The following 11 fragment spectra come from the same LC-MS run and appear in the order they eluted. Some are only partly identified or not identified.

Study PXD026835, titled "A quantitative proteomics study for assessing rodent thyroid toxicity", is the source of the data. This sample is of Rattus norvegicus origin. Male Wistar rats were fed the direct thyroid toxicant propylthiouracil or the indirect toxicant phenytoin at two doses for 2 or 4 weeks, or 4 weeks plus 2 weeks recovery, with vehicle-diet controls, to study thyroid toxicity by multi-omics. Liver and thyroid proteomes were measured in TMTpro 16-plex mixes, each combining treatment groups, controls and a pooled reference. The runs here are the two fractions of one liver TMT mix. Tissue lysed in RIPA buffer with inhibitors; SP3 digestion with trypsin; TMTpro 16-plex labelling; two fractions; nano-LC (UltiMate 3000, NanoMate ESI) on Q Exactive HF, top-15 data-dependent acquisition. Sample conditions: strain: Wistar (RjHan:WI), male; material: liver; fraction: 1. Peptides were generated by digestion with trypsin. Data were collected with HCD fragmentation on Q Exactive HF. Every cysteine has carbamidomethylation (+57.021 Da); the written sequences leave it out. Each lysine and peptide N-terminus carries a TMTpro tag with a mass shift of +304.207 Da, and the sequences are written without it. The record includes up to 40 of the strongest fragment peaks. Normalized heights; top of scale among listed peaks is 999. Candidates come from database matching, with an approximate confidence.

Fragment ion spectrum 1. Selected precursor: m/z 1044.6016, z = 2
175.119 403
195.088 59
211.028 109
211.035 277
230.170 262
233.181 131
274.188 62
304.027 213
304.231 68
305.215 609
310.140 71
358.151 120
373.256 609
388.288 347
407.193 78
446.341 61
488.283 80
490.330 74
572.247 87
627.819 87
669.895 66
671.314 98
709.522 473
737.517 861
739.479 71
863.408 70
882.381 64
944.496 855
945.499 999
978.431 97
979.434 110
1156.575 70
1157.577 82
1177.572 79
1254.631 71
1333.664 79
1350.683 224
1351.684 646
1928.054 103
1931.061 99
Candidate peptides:
* KPPPDGHYVDVVR as its M+1 isotope [0.99]
Elemental formula: C83[13C]14H153N21[15N]4O25
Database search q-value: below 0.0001
Annotation: 175.119 [y1 +R] | 274.188 [y2 +V] | 373.256 [y3 +V] | 488.283 [y4 +D] | 944.496 [y8] | 1156.575 [y10 +PD] | 1350.683 [y12 +PP] | 737.517 [b1 +K] | 1333.664 [y12-NH3] | 709.522 [a1] | 195.088 [int(GH)] | 310.140 [int(PPD)] | 358.151 [int(GHY)] | 407.193 [int(PPPD)] | 305.215 [cleaved tag] | 945.499 [y8 isotope] | 1157.577 [y10 isotope] | 1351.684 [y12 isotope]

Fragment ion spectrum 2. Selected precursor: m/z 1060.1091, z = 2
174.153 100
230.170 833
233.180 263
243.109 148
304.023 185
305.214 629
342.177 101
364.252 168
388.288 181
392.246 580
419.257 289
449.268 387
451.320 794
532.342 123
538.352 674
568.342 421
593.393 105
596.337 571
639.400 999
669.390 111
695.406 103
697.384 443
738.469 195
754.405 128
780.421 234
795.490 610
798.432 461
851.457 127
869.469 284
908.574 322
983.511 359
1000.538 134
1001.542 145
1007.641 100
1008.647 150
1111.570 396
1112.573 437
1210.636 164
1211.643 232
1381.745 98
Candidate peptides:
* SGFTTANQVLGVTSK as its M+1 isotope [0.99]
Elemental formula: C81[13C]14H158N20[15N]4O29
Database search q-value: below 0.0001
Annotation: 451.320 [y1 +K] | 538.352 [y2 +S] | 639.400 [y3 +T] | 738.469 [y4 +V] | 795.490 [y5 +G] | 908.574 [y6 +L] | 1007.641 [y7 +V] | 392.246 [b1 +S] | 449.268 [b2 +G] | 596.337 [b3 +F] | 697.384 [b4 +T] | 798.432 [b5 +T] | 869.469 [b6 +A] | 983.511 [b7 +N] | 1111.570 [b8 +Q] | 1210.636 [b9 +V] | 780.421 [b5-H2O] | 851.457 [b6-H2O] | 364.252 [a1] | 568.342 [a3] | 669.390 [a4] | 243.109 [int(NQ)] | 342.177 [int(NQV)] | 305.214 [cleaved tag] | 1008.647 [y7 isotope] | 1112.573 [b8 isotope] | 1211.643 [b9 isotope]

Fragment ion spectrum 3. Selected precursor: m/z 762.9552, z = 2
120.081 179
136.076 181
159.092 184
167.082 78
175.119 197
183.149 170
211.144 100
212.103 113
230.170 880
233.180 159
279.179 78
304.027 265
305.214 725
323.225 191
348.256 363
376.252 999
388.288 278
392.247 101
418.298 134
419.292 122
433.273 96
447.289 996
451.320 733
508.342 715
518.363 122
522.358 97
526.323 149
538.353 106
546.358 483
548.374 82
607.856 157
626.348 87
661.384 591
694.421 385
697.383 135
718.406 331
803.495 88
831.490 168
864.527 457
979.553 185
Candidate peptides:
* AAVN(+0.98)GLWGK [0.99]
Elemental formula: C58[13C]14H115N13[15N]4O18
Precursor mass error: +0.1 ppm
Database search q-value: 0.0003
Annotation: 451.320 [y1 +K] | 508.342 [y2 +G] | 694.421 [y3 +W] | 864.527 [y5 +GL] | 979.553 [y6 +N(+0.98)] | 376.252 [b1 +A] | 447.289 [b2 +A] | 546.358 [b3 +V] | 661.384 [b4 +N(+0.98)] | 718.406 [b5 +G] | 831.490 [b6 +L] | 348.256 [a1] | 419.292 [a2] | 518.363 [a3] | 803.495 [a6] | 159.092 [immonium W] | 305.214 [cleaved tag]

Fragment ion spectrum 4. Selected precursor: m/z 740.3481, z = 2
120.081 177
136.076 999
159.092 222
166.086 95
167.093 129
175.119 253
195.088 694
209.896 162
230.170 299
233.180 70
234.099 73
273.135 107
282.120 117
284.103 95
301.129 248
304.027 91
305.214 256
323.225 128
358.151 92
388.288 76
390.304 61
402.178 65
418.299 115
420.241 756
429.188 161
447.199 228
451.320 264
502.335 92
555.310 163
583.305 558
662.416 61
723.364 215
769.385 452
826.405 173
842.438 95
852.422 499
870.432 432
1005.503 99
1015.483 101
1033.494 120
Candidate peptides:
* DYWTYHGSF [0.99]
Elemental formula: C65[13C]7H91N13[15N]2O19
Precursor mass error: +1.7 ppm
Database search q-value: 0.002
Peptide ends: one end was not made by the enzyme
Annotation: 166.086 [y1 +F] | 447.199 [y4 +HGS] | 420.241 [b1 +D] | 583.305 [b2 +Y] | 769.385 [b3 +W] | 870.432 [b4 +T] | 1033.494 [b5 +Y] | 429.188 [y4-H2O] | 852.422 [b4-H2O] | 1015.483 [b5-H2O] | 555.310 [a2] | 842.438 [a4] | 1005.503 [a5] | 167.093 [int(HG-CO)] | 195.088 [int(HG)] | 273.135 [int(YH-CO)] | 282.120 [int(HGS)] | 301.129 [int(YH)] | 358.151 [int(YHG)] | 402.178 [int(TYH)] | 120.081 [immonium F] | 136.076 [immonium Y] | 159.092 [immonium W] | 305.214 [cleaved tag]

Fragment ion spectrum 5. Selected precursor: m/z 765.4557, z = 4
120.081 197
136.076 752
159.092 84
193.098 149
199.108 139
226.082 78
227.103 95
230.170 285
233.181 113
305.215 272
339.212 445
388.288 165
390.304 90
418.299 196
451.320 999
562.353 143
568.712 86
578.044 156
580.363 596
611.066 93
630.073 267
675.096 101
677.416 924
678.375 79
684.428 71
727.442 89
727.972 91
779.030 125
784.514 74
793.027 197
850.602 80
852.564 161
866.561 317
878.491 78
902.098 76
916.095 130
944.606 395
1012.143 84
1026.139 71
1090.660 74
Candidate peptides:
* IKPTRPLGLFVGYENSPEK as its M+1 isotope [0.99]
Elemental formula: C123[13C]21H232N28[15N]6O37
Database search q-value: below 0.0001
Annotation: 451.320 [y1 +K] | 580.363 [y2 +E] | 677.416 [y3 +P] | 339.212 [y3^2+] | 878.491 [y5 +NS] | 418.299 [b1 +I] | 850.602 [b2 +K] | 793.027 [b9^2+] | 866.561 [b10^2+ +F] | 578.044 [b10^3+] | 916.095 [b11^2+ +V] | 611.066 [b11^3+] | 944.606 [b12^2+ +G] | 630.073 [b12^3+] | 1026.139 [b13^2+ +Y] | 684.428 [b13^3+] | 1090.660 [b14^2+ +E] | 727.442 [b14^3+] | 562.353 [y2-H2O] | 727.972 [b8-NH3^2+] | 784.514 [b9-NH3^2+] | 390.304 [a1] | 199.108 [int(PT)] | 227.103 [int(PE)] | 120.081 [immonium F] | 136.076 [immonium Y] | 305.215 [cleaved tag]

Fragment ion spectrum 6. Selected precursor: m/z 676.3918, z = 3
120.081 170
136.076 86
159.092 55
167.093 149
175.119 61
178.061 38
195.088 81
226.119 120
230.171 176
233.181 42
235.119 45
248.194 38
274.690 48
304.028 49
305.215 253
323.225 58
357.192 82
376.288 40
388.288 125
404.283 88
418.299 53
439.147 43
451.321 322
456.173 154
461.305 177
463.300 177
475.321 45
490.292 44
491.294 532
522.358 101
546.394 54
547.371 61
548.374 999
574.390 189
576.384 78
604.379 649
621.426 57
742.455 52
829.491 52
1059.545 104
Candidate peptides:
* WIPQN(+0.98)DLLGHPK [0.30]
* WLPQN(+0.98)DLLGHPK [0.30]
* WLPQN(+0.98)DILGHPK [0.30]
Annotation under the best match: 451.321 [y1 +K] | 548.374 [y2 +P] | 274.690 [y2^2+] | 742.455 [y4 +GH] | 491.294 [b1 +W] | 604.379 [b2 +I] | 829.491 [b4 +PQ] | 1059.545 [b6 +N(+0.98)D] | 463.300 [a1] | 576.384 [a2] | 167.093 [int(GH-CO)] | 195.088 [int(GH)] | 226.119 [int(PQ)] | 235.119 [int(HP)] | 456.173 [int(PQN(+0.98)D)] | 159.092 [immonium W] | 305.215 [cleaved tag]

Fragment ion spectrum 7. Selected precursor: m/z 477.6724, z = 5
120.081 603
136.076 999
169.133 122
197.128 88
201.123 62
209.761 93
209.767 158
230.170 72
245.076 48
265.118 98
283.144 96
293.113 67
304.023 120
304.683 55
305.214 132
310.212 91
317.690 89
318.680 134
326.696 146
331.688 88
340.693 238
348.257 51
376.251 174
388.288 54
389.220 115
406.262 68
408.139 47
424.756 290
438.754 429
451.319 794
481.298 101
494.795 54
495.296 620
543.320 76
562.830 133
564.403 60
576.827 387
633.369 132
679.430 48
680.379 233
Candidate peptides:
* HTHPVLYLFYEDIK as its M+1 isotope [0.99]
Elemental formula: C102[13C]14H173N21[15N]4O28
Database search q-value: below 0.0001
Annotation: 451.319 [y1 +K] | 564.403 [y2 +I] | 679.430 [y3 +D] | 543.320 [b2 +HT] | 680.379 [b3 +H] | 340.693 [b3^2+] | 389.220 [b4^2+ +P] | 438.754 [b5^2+ +V] | 495.296 [b6^2+ +L] | 576.827 [b7^2+ +Y] | 633.369 [b8^2+ +L] | 331.688 [b3-H2O^2+] | 169.133 [int(PV-CO)] | 197.128 [int(PV)] | 245.076 [int(ED)] | 265.118 [int(YE-CO)] | 293.113 [int(YE)] | 310.212 [int(PVL)] | 408.139 [int(YED)] | 120.081 [immonium F] | 136.076 [immonium Y] | 305.214 [cleaved tag]

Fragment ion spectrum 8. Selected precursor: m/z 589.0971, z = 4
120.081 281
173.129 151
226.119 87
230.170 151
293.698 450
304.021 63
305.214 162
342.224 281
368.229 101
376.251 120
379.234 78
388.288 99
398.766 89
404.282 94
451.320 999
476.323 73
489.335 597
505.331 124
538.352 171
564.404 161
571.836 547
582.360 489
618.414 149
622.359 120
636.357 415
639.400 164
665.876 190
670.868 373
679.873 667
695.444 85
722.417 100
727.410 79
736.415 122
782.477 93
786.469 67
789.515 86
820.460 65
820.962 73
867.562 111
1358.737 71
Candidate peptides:
* RPWIIGDESIVSLMK as its M+1 isotope [0.99]
Elemental formula: C95[13C]14H180N22[15N]4O28S
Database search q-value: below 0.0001
Annotation: 451.320 [y1 +K] | 582.360 [y2 +M] | 695.444 [y3 +L] | 782.477 [y4 +S] | 571.836 [b7^2+] | 636.357 [b8^2+ +E] | 1358.737 [b9 +S] | 679.873 [b9^2+] | 736.415 [b10^2+ +I] | 670.868 [b9-H2O^2+] | 820.460 [b12-H2O^2+] | 305.214 [cleaved tag] | 820.962 [b12-H2O^2+ isotope]

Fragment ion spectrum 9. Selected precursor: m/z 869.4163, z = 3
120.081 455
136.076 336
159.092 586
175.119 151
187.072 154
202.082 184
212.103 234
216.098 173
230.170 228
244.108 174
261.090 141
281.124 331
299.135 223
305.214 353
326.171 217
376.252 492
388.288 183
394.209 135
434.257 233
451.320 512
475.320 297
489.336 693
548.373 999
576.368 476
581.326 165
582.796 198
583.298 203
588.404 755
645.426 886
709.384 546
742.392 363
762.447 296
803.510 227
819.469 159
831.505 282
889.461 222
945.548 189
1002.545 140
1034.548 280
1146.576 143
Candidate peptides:
* ALVGWNTGDGVFCPGGSISNMY [0.85]
Elemental formula: C109[13C]7H173N27[15N]2O35S2
Precursor mass error: +0.2 ppm
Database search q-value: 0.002
Peptide ends: one end was not made by the enzyme
Annotation: 376.252 [b1 +A] | 489.336 [b2 +L] | 588.404 [b3 +V] | 645.426 [b4 +G] | 831.505 [b5 +W] | 945.548 [b6 +N] | 803.510 [a5] | 202.082 [int(GGS)] | 212.103 [int(PGG)] | 299.135 [int(PGGS)] | 120.081 [immonium F] | 136.076 [immonium Y] | 159.092 [immonium W] | 305.214 [cleaved tag]

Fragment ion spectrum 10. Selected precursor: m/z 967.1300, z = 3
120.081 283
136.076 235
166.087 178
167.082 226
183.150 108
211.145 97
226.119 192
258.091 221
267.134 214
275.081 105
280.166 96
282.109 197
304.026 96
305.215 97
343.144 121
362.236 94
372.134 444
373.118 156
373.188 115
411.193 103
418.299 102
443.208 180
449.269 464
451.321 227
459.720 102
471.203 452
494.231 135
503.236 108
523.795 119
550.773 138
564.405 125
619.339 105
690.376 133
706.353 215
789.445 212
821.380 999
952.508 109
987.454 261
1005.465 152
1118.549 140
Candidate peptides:
* GSPCDPSLILNCAPCNVICSITF [0.90]
Elemental formula: C117[13C]7H200N30[15N]2O39S4
Precursor mass error: -0.9 ppm
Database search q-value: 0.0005
Peptide ends: one end was not made by the enzyme
Annotation: 166.087 [y1 +F] | 267.134 [y2 +T] | 362.236 [b1 +G] | 449.269 [b2 +S] | 706.353 [b4 +PC] | 821.380 [b5 +D] | 1005.465 [b7 +PS] | 1118.549 [b8 +L] | 987.454 [b7-H2O] | 372.134 [int(PCN)] | 373.118 [int(PCD)] | 471.203 [int(PCNV)] | 120.081 [immonium F] | 305.215 [cleaved tag]

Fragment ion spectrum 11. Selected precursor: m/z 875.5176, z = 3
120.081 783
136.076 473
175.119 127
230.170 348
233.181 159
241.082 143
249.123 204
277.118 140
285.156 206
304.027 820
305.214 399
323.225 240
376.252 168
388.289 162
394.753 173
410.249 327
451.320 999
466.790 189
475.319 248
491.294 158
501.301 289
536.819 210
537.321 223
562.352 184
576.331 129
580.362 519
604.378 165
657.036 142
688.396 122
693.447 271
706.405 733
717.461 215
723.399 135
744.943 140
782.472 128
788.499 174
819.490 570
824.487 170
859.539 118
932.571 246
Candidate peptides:
* AVSSGILSALGNLLAQMIEK as its M+1 isotope [0.99]
Elemental formula: C104[13C]14H205N25[15N]4O34S
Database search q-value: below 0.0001
Annotation: 451.320 [y1 +K] | 580.362 [y2 +E] | 693.447 [y3 +I] | 824.487 [y4 +M] | 376.252 [b1 +A] | 475.319 [b2 +V] | 562.352 [b3 +S] | 706.405 [b5 +SG] | 819.490 [b6 +I] | 932.571 [b7 +L] | 688.396 [b5-H2O] | 285.156 [int(LGN)] | 305.214 [cleaved tag]